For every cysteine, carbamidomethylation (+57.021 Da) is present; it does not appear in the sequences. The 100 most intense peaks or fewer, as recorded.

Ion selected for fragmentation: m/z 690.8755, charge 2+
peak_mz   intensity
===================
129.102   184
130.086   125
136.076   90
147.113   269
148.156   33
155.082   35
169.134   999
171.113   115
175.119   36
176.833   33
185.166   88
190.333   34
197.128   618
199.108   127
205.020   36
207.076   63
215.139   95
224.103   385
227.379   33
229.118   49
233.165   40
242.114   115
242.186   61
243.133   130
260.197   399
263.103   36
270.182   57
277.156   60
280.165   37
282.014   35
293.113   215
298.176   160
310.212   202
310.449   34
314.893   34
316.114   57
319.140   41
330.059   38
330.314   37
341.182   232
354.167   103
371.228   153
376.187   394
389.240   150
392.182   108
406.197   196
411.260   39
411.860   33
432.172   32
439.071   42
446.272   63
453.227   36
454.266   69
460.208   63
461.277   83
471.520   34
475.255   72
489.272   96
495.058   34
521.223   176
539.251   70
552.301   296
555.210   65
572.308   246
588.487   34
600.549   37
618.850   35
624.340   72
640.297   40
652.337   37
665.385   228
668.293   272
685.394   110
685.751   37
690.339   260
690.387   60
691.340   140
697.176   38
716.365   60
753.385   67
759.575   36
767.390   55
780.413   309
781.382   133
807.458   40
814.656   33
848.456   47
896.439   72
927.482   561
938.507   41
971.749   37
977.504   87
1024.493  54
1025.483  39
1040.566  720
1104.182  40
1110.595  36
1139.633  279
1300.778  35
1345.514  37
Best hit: [Carbamyl]-TPVLFDIYEIK [0.99]
Explained intensity: 52% | Backbone bonds with an ion: 10 of 10 | Species: Homo sapiens | Measured neutral mass: 1379.736 Da
Peak identities: y1-H2O at 129.10, y1-NH3 at 130.09, Imm-Y at 136.08, y1 at 147.11, b2-H2O at 224.10, b2 at 242.11, y2-H2O at 242.19, y2 at 260.20, int. PVL at 310.21, b3 at 341.18, y3-H2O at 371.23, int. LFD at 376.19, y3 at 389.24, int. DIY at 392.18, int. IYE at 406.20, b4 at 454.27, int. VLFD at 475.26, int. LFDI at 489.27, int. DIYE at 521.22, int. FDIY at 539.25, y4 at 552.30, int. PVLFD at 572.31, y10^2 at 618.85, y5 at 665.39, int. PVLFDI at 685.39, b6 at 716.37, y6 at 780.41, y7 at 927.48, y8 at 1040.57, y9 at 1139.63

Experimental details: The sample originates from Homo sapiens. Protease for the digest: trypsin. MS/MS fragmentation: HCD.